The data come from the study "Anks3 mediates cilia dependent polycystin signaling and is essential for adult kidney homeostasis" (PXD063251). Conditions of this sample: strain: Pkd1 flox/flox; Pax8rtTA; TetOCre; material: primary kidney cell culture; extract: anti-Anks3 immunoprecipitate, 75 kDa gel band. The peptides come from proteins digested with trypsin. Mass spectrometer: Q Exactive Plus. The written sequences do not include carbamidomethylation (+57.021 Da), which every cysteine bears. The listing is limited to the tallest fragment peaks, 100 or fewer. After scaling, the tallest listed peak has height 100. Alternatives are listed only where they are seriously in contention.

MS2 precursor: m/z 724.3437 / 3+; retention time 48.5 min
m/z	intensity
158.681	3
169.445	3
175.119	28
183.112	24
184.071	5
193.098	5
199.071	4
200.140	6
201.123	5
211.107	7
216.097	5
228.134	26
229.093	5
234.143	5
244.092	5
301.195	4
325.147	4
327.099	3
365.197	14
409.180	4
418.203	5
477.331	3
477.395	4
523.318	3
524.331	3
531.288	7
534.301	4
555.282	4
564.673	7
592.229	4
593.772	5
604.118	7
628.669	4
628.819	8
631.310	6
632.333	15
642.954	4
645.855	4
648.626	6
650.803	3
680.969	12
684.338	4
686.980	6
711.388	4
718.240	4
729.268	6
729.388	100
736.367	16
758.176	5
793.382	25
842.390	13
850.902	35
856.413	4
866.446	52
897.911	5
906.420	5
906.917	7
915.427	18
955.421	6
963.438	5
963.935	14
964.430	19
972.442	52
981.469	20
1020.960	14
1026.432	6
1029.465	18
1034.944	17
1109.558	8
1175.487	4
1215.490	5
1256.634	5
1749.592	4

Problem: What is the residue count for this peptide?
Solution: Length: 18 residues.

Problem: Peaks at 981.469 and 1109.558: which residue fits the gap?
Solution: The two peaks differ by 128.089; this matches lysine (K), residue mass 128.095.

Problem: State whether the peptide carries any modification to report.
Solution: No, there is none to report.

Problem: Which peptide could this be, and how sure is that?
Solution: INNEDNSQFKDHPTLNER [high, 99%]

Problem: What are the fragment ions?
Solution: 175.12 [y1], 200.14 [a2], 211.11 [b2-17], 216.10 [int SQ], 228.13 [b2], 229.09 [int NN], 244.09 [int NE], 325.15 [b3-17], 365.20 [y6^2], 418.20 [y3], 531.29 [y4], 555.28 [y9^2], 628.82 [y10^2], 632.33 [y5], 684.34 [y11-17^2], 729.39 [y6], 736.37 [y12^2], 793.38 [y13^2], 842.39 [y14-17^2], 850.90 [y14^2], 866.45 [y7], 906.42 [y15-18^2], 906.92 [y15-17^2], 915.43 [y15^2], 963.44 [y16-18^2], 963.94 [y16-17^2], 964.43 [y16-17^2 isotope], 972.44 [y16^2], 981.47 [y8], 1020.96 [y17-17^2], 1029.47 [y17^2], 1109.56 [y9], 1256.63 [y10]

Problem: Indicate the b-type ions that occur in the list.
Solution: b2.